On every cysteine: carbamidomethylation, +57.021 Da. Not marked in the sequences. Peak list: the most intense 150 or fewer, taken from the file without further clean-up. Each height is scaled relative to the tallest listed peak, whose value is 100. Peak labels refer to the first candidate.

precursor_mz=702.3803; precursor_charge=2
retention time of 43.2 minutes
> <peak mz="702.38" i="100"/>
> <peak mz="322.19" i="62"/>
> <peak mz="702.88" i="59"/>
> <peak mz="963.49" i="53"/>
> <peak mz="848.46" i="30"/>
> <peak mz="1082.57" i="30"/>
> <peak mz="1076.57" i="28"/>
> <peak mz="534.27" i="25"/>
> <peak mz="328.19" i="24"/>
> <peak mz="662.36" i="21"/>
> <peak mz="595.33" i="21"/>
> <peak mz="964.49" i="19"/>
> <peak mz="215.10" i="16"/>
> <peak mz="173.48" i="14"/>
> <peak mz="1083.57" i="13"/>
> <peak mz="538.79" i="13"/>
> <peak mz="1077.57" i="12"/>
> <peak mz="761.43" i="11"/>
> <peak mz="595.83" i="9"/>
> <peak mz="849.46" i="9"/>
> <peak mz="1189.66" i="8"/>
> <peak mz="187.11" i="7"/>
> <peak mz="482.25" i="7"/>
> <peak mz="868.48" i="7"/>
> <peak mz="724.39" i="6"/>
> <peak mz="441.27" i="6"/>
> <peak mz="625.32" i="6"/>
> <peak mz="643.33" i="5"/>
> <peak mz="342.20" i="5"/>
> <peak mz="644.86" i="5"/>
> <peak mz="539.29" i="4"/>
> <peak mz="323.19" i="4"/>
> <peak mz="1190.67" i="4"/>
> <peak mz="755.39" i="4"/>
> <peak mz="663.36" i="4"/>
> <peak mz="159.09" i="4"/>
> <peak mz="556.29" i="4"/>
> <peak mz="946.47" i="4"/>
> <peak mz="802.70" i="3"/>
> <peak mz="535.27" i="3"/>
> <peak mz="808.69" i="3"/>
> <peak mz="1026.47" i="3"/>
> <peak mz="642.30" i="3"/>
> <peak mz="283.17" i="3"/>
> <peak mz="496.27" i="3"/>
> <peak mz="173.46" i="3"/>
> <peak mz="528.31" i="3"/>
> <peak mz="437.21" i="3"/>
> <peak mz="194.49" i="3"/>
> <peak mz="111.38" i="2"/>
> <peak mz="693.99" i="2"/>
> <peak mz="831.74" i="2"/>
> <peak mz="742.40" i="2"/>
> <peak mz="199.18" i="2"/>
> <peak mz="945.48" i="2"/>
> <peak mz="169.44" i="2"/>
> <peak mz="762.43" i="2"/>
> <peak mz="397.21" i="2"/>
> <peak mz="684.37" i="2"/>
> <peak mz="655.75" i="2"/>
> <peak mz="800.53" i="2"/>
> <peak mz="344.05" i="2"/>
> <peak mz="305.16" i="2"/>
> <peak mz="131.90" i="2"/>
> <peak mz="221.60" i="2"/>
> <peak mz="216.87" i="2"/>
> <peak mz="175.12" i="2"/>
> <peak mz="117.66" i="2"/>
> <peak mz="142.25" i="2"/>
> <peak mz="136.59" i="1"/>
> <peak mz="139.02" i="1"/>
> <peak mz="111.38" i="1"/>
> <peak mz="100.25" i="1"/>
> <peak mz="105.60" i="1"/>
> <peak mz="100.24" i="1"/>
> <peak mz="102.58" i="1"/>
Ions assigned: 175.12 y1+; 187.11 a2+; 215.10 b2+; 322.19 y2+; 323.19 y2+ isotope; 328.19 b3+; 342.20 int LLD; 437.21 y3+; 441.27 b4+; 482.25 y8++; 528.31 a5+; 534.27 y4+; 535.27 y4+ isotope; 538.79 y9++; 539.29 y9++ isotope; 556.29 b5+; 595.33 y10++; 595.83 y10++ isotope; 625.32 b6-H2O+; 643.33 b6+; 644.86 y11++; 662.36 y5+; 663.36 y5+ isotope; 702.38 parent++; 702.88 parent++ isotope; 724.39 b7-H2O+; 742.40 b7+; 761.43 y6+; 762.43 y6+ isotope; 848.46 y7+; 849.46 y7+ isotope; 945.48 y8-H2O+; 963.49 y8+; 964.49 y8+ isotope; 1076.57 y9+; 1077.57 y9+ isotope; 1082.57 b10+; 1083.57 b10+ isotope; 1189.66 y10+; 1190.67 y10+ isotope
Peptide call: DVLLDSVKPDFR
Confidence: 99%
Also possible: none in contention
Mods: none
Calculated monoisotopic mass: 1402.7456 Da
Matched intensity: 87%
Cleavages seen: 11 of 11
Source protein: Ubiquitin-protein ligase E3 RBBP6 family protein (mpe1, B6K0V3)
Location: 323-334
Measured neutral mass: 1402.746 Da
Order taken from the database: none

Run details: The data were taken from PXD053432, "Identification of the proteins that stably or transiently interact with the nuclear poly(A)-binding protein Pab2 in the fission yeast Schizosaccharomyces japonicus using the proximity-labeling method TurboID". Source species: Schizosaccharomyces japonicus. The sample: material: vegetative cells; genotype: Pab2-TurboID fusion; treatment: bait: Pab2-TurboID proximity labeling; extract: streptavidin enrichment of biotinylated proteins. The peptides result from digestion with trypsin. Fragment spectra were generated by HCD and measured on Orbitrap Fusion.